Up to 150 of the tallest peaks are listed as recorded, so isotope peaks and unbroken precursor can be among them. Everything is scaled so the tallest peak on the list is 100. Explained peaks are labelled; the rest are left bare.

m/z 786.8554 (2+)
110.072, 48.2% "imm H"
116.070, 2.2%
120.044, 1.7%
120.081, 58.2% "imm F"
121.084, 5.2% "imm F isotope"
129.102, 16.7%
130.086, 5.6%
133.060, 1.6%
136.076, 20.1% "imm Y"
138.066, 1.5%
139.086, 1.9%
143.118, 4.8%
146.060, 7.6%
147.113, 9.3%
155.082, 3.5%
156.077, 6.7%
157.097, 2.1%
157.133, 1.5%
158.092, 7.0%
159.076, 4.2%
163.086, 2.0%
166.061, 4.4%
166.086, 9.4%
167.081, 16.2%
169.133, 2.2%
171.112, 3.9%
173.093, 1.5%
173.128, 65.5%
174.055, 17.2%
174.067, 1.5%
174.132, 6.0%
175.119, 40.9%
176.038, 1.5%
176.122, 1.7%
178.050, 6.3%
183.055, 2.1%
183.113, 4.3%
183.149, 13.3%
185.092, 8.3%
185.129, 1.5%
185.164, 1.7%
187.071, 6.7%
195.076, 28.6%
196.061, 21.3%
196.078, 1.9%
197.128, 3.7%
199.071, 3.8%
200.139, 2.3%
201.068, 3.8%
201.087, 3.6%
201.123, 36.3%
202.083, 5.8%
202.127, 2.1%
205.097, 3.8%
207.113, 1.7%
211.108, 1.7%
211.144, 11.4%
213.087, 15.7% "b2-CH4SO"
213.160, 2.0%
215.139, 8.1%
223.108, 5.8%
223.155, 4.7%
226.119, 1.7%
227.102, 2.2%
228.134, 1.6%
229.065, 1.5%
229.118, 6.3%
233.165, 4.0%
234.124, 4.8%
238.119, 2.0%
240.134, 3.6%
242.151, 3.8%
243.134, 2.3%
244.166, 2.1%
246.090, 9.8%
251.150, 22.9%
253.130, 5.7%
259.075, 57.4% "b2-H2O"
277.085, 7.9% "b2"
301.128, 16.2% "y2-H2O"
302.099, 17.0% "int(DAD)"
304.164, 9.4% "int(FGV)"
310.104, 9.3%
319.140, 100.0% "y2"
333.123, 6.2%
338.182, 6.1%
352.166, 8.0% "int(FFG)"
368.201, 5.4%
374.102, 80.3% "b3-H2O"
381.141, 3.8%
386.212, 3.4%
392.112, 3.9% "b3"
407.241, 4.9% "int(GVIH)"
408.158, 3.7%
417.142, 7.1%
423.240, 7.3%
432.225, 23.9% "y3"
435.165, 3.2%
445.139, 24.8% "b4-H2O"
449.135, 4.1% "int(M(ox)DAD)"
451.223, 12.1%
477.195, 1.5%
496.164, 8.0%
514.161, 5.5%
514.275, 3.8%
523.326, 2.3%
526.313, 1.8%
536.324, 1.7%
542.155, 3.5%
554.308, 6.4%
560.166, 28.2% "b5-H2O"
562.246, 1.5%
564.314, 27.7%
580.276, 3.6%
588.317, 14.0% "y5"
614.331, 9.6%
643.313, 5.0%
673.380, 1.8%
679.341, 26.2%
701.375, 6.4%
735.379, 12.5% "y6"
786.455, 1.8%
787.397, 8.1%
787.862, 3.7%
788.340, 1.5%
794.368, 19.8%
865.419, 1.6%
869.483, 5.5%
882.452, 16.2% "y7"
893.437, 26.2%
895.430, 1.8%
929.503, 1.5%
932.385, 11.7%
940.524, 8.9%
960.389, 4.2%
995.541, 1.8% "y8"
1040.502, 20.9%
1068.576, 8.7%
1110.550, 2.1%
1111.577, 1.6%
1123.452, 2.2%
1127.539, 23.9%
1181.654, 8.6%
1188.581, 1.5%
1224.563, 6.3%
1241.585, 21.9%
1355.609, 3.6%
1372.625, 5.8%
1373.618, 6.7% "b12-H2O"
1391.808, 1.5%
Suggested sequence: EM(ox)DADIFFGVIHY (confident)
Mods: oxidation on M2 | Monoisotopic mass: 1571.6966 Da | Precursor error: -0.2 ppm | Matched intensity: 39% | Bonds covered: 8 of 12 | Order not shown by the fragments: E1-M2, A4-D5, G9-V10, H12-Y13

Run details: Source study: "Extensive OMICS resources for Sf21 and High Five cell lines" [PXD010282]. The study's record names Spodoptera frugiperda and Trichoplusia ni. Recorded for this sample: strain: Sf21; material: cells; extract: tryptic peptides, high pH reversed-phase prefractionated; method: MaxQuant Andromeda peak list, HCD FTMS. Proteolytic enzyme: trypsin. Fragment peaks have been charge-reduced to 1+ wherever their charge could be determined.